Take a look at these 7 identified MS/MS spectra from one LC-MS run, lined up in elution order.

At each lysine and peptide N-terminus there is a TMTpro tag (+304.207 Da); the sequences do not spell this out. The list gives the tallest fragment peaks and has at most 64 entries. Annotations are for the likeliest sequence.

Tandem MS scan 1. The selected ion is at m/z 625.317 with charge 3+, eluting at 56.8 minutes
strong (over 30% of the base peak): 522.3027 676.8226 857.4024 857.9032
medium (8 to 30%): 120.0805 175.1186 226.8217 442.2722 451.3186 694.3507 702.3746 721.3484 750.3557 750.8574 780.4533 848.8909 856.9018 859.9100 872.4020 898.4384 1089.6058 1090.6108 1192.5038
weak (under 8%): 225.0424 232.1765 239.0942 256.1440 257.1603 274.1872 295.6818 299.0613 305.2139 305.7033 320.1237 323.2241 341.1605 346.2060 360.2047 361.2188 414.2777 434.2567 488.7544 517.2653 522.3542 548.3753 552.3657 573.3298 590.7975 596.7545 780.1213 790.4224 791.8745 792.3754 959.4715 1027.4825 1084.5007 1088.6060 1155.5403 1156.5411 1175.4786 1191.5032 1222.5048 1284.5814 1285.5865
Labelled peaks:
| m/z | ion |
|---|---|
| 120.0805 | F immonium |
| 175.1186 | y1 |
| 257.1603 | y2-NH3 |
| 274.1872 | y2 |
| 295.6818 | b2 2+ |
| 305.2139 | whole tag |
| 320.1237 | int FGD |
| 360.2047 | b3 2+ |
| 434.2567 | b1 |
| 488.7544 | b6 2+ |
| 517.2653 | b7 2+ |
| 522.3027 | y4 |
| 573.3298 | b2-NH3 |
| 590.7975 | b8 2+ |
| 676.8226 | b10 2+ |
| 694.3507 | y6 |
| 702.3746 | b3-NH3 |
| 750.3557 | b11 2+ |
| 750.8574 | b11 2+ isotope |
| 791.8745 | b12-H2O 2+ |
| 792.3754 | b12-H2O 2+ isotope |
| 898.4384 | y8 |
| 959.4715 | b6-NH3 |
| 1027.4825 | y9 |
| 1084.5007 | y10 |
| 1155.5403 | y11 |
| 1156.5411 | y11 isotope |
| 1284.5814 | y12 |
| 1285.5865 | y12 isotope |
Ranking:
- EREAGEGFGDFTVR, 99%
Elemental formula: C75[13C]7H125N21[15N]2O27 | Calculated mass: 1872.9291 Da | Bonds covered: 12 of 13

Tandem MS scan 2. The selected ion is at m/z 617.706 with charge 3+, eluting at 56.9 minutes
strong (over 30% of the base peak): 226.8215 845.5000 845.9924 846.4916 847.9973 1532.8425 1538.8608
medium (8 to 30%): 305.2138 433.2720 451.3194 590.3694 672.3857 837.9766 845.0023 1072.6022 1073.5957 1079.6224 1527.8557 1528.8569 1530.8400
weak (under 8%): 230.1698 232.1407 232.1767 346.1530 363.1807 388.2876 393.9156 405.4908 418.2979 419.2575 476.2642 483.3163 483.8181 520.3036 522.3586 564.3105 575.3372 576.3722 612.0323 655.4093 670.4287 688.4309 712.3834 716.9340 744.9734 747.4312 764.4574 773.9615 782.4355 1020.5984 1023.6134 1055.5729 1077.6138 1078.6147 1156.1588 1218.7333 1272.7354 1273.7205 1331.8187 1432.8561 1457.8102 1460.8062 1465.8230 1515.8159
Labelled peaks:
| m/z | ion |
|---|---|
| 232.1407 | y2 |
| 305.2138 | whole tag |
| 346.1530 | y3-NH3 |
| 363.1807 | y3 |
| 419.2575 | b1 |
| 476.2642 | y4 |
| 520.3036 | b2 |
| 575.3372 | y5 |
| 590.3694 | b5 2+ |
| 612.0323 | precursor-NH3 3+ |
| 672.3857 | y6 |
| 688.4309 | b7 2+ |
| 716.9340 | y10 2+ |
| 744.9734 | b8 2+ |
| 747.4312 | b4 |
| 1218.7333 | y8 |
| 1331.8187 | y9 |
| 1432.8561 | y10 |
Ranking:
- NTLNKPVIMGR, 90%
Elemental formula: C69[13C]14H145N19[15N]4O21S | Calculated mass: 1850.1057 Da | Bonds covered: 9 of 10

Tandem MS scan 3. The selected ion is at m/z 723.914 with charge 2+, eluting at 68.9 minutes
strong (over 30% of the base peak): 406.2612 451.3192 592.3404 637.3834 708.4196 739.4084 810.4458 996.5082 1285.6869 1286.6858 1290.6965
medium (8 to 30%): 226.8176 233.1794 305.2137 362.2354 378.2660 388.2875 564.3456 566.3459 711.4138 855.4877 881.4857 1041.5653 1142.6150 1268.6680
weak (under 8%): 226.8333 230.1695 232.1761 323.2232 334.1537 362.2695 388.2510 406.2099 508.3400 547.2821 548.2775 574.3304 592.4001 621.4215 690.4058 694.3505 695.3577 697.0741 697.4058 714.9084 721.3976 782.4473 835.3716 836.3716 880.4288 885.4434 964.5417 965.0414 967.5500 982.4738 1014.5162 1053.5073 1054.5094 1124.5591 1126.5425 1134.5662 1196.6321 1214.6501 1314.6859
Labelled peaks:
| m/z | ion |
|---|---|
| 305.2137 | whole tag |
| 334.1537 | int WF |
| 378.2660 | a1 |
| 406.2612 | b1 |
| 451.3192 | y1 |
| 564.3456 | a2 |
| 566.3459 | y2 |
| 574.3304 | b2-H2O |
| 592.3404 | b2 |
| 637.3834 | y3 |
| 690.4058 | y4-H2O |
| 708.4196 | y4 |
| 711.4138 | a3 |
| 714.9084 | precursor-H2O 2+ |
| 721.3976 | b3-H2O |
| 739.4084 | b3 |
| 782.4473 | a4 |
| 810.4458 | b4 |
| 855.4877 | y5 |
| 881.4857 | b5 |
| 996.5082 | b6 |
| 1041.5653 | y6 |
Ranking:
- TWFAADK, 99%
Elemental formula: C56[13C]14H105N11[15N]4O17 | Calculated mass: 1445.8164 Da | Bonds covered: 6 of 6

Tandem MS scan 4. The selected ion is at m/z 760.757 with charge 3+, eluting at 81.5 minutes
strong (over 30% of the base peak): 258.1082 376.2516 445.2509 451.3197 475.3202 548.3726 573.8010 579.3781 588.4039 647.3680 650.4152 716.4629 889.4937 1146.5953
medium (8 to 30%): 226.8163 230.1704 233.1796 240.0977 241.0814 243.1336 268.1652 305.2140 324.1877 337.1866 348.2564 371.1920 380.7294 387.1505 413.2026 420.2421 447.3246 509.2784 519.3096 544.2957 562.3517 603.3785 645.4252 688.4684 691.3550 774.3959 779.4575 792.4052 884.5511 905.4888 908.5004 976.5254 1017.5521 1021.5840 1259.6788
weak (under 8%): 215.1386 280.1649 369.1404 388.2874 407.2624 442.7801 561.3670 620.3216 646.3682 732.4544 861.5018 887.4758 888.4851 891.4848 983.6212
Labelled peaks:
| m/z | ion |
|---|---|
| 305.2140 | whole tag |
| 369.1404 | int EQE-H2O |
| 371.1920 | int QLE |
| 387.1505 | int EQE |
| 420.2421 | b1 |
| 451.3197 | y1 |
| 519.3096 | b2 |
| 561.3670 | y2-H2O |
| 562.3517 | y2-NH3 |
| 579.3781 | y2 |
| 647.3680 | b3 |
| 650.4152 | y3 |
| 779.4575 | y4 |
| 861.5018 | a5 |
| 889.4937 | b5 |
| 908.5004 | y5 |
| 1017.5521 | b6 |
| 1021.5840 | y6 |
| 1146.5953 | b7 |
| 1259.6788 | b8 |
Ranking:
- DVQLEQELLEEAQK, 99%
Elemental formula: C87[13C]14H168N20[15N]4O34 | Calculated mass: 2279.2506 Da | Bonds covered: 12 of 13

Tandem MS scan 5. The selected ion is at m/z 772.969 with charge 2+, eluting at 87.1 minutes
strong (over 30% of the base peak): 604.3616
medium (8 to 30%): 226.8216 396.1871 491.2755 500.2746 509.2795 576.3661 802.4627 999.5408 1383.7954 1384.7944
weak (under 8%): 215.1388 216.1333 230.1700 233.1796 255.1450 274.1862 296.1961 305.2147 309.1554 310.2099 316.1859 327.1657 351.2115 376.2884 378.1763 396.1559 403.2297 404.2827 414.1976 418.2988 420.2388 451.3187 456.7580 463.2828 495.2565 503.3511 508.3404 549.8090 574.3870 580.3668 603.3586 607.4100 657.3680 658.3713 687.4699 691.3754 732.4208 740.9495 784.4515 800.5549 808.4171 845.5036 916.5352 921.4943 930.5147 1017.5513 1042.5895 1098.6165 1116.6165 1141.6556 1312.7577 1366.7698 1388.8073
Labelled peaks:
| m/z | ion |
|---|---|
| 274.1862 | y2 |
| 305.2147 | whole tag |
| 376.2884 | a1 |
| 403.2297 | y3 |
| 404.2827 | b1 |
| 503.3511 | b2 |
| 574.3870 | b3 |
| 687.4699 | b4 |
| 800.5549 | b5 |
| 1042.5895 | y9 |
| 1141.6556 | y10 |
Ranking:
- VVAILLNDEVR, 90%
Elemental formula: C63[13C]7H122N16[15N]2O20 | Calculated mass: 1543.9258 Da | Bonds covered: 7 of 10

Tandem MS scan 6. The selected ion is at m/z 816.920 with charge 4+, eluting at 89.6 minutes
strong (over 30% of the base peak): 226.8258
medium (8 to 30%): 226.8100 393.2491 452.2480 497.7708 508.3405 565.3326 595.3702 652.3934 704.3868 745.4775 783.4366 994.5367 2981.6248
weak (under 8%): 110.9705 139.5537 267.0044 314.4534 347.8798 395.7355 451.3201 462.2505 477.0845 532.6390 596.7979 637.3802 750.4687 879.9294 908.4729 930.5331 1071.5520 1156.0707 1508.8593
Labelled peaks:
| m/z | ion |
|---|---|
| 393.2491 | int PPVV |
| 451.3201 | y1 |
| 452.2480 | b1 |
| 462.2505 | y7-H2O 2+ |
| 508.3405 | y2 |
| 565.3326 | b2 |
| 595.3702 | y3 |
| 652.3934 | y4 |
| 783.4366 | y5 |
| 930.5331 | b6-CH4SO |
| 994.5367 | b6 |
Ranking:
- M[+15.9949]IPFNAPPVVGTELDYMQSAMGSGK, 90%
Elemental formula: C132[13C]14H232N30[15N]4O43S3 | Calculated mass: 3263.6526 Da | Bonds covered: 8 of 24

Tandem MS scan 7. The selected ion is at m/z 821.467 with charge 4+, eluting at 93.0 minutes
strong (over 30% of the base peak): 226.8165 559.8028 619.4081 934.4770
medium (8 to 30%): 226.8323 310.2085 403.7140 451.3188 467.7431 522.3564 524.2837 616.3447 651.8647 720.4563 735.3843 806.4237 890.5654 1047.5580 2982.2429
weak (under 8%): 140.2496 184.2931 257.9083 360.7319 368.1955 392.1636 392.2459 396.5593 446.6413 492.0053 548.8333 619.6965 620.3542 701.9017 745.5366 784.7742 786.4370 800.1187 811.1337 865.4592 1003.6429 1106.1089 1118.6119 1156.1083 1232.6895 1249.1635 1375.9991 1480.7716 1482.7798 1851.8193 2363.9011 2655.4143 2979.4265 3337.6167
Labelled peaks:
| m/z | ion |
|---|---|
| 310.2085 | y3 2+ |
| 360.7319 | y4 2+ |
| 392.2459 | b1 |
| 451.3188 | y1 |
| 522.3564 | y2 |
| 619.4081 | y3 |
| 620.3542 | b3 |
| 720.4563 | y4 |
| 735.3843 | b4 |
| 806.4237 | b5 |
| 890.5654 | y6 |
| 934.4770 | b6 |
| 1003.6429 | y7 |
| 1047.5580 | b7 |
Ranking:
- SLDDAQIALAVINTTYASQIGLTPAK, 99%
Elemental formula: C134[13C]14H246N32[15N]4O46 | Calculated mass: 3281.8368 Da | Bonds covered: 12 of 25

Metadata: Protease for the digest: trypsin. Instrument: Orbitrap Fusion Lumos.